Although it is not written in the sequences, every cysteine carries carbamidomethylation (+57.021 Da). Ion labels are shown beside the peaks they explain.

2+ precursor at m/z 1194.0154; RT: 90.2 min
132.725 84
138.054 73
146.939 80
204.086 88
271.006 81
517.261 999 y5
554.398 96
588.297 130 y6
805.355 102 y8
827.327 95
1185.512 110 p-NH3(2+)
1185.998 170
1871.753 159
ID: INHCRFDEFFSEGCAPGSEK - 60%; else other - 40%
Observed mass: 2386.016 Da

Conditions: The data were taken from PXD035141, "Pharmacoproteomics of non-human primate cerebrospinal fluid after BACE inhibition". The sample comes from Macaca mulatta. Sample conditions: material: cerebrospinal fluid. Proteolysis: trypsin. Spectra were acquired by HCD fragmentation; the instrument was Q Exactive.